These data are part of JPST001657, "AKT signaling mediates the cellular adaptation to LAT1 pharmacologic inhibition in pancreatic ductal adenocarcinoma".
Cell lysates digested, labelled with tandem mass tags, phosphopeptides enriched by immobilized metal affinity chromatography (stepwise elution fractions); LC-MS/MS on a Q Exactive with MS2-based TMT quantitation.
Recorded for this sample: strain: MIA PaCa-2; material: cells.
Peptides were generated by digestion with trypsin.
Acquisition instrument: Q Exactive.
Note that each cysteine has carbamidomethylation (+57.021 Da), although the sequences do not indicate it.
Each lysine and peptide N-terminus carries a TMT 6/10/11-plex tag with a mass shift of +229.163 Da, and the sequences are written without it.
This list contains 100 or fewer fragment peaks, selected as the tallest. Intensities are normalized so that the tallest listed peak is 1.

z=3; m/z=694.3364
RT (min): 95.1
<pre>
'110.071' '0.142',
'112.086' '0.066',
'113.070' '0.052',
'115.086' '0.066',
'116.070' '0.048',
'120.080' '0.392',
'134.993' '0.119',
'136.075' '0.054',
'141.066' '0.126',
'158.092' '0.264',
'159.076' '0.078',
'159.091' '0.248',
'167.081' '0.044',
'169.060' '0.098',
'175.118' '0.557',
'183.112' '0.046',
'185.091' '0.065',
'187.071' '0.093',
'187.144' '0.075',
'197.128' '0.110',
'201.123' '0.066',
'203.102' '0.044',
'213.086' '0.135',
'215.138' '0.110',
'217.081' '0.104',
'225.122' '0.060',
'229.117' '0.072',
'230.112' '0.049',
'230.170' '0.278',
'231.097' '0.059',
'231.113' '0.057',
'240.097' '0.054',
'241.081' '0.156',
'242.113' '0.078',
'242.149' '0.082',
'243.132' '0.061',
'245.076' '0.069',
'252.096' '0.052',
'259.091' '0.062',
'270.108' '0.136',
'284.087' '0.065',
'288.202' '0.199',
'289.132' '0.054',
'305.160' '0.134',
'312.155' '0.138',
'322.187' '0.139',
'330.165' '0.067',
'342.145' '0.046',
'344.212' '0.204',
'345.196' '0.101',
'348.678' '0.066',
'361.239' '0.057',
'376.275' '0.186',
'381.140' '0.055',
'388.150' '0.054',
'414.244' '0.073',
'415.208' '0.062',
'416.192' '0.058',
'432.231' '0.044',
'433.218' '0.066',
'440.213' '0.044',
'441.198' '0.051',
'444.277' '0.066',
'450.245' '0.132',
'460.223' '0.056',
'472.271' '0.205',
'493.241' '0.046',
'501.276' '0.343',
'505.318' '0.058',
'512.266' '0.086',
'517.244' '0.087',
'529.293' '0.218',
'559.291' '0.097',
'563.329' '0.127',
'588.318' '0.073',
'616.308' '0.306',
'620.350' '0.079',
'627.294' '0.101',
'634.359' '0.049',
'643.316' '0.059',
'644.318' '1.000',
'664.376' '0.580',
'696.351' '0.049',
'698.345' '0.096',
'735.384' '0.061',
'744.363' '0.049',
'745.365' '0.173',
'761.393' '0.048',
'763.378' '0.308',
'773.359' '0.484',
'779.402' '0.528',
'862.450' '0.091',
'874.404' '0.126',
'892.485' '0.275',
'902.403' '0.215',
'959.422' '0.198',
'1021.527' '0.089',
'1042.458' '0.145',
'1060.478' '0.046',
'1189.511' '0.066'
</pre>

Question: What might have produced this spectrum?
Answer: NQGDEEGTEIDTLQFR
Match probability: 99%

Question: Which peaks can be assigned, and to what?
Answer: 175.118 -> y1 | 322.187 -> y2 | 450.245 -> y3 | 563.329 -> y4 | 664.376 -> y5 | 779.402 -> y6 | 892.485 -> y7 | 1021.527 -> y8 | 344.212 -> b1 | 472.271 -> b2 | 529.293 -> b3 | 644.318 -> b4 | 773.359 -> b5 | 902.403 -> b6 | 959.422 -> b7 | 1060.478 -> b8 | 1189.511 -> b9 | 158.092 -> y1-17 | 305.160 -> y2-17 | 432.231 -> y3-18 | 433.218 -> y3-17 | 761.393 -> y6-18 | 512.266 -> b3-17 | 627.294 -> b4-17 | 1042.458 -> b8-18 | 444.277 -> a2 | 745.365 -> a5 | 874.404 -> a6 | 141.066 -> GT-18 internal | 159.076 -> GT internal | 169.060 -> EG-18 internal | 187.071 -> EG internal | 187.144 -> TL-28 internal | 197.128 -> TL-18 internal | 201.123 -> ID-28 internal | 203.102 -> TE-28 internal | 213.086 -> TE-18 internal | 215.138 -> TL internal | 217.081 -> DT internal | 225.122 -> EI-18 internal | 229.117 -> ID internal | 231.097 -> TE internal | 241.081 -> EE-18 internal | 242.149 -> LQ internal | 243.132 -> EI internal | 245.076 -> DE internal | 259.091 -> EE internal | 312.155 -> IDT-18 internal | 330.165 -> IDT internal | 112.086 -> imm. R-17 | 120.080 -> imm. F | 230.170 -> whole tag

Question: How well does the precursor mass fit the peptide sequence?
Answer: Expected m/z 694.3377; deviation -1.8 ppm.

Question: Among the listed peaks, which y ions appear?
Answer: y1, y2, y3, y4, y5, y6, y7 and y8.

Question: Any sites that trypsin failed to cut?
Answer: There are none.